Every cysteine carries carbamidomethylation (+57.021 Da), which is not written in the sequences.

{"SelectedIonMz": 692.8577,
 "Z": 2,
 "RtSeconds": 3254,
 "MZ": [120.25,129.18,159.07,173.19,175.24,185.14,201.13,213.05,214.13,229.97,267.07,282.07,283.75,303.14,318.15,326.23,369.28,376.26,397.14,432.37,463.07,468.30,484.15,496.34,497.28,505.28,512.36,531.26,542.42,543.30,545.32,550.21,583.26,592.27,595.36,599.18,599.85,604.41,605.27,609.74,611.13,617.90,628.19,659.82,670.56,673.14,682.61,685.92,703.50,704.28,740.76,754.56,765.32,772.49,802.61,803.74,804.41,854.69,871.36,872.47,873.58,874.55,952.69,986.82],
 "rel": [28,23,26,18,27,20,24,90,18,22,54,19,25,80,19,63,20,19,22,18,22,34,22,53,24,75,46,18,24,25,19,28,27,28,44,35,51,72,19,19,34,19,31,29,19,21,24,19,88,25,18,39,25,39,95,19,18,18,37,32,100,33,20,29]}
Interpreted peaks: 175.24 is y1; 303.14 is y2; 505.28 is y4; 604.41 is y5; 703.50 is y6; 802.61 is y7; 873.58 is y8; 599.85 is y11++; 512.36 is b5; 583.26 is b6; 605.27 is y5 iso1; 803.74 is y7 iso1; 874.55 is y8 iso1
Likeliest peptide: ADPDIAVVVSDQR
Confidence in the match: secure, 99%
Error: +1.0 ppm; Bonds covered: 8 of 12; Residues whose order the peaks leave open: A1-D2, P3-I5, S10-D11

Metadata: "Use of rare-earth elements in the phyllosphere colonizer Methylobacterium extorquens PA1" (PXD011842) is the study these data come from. Organism(s): Methylorubrum extorquens PA1. The sample: strain: PA1; material: bacterial cells. The sample was digested using trypsin. Precursors were fragmented using HCD; instrument: Orbitrap Fusion. Low-resolution MS/MS; allow 0.5 m/z on fragment masses.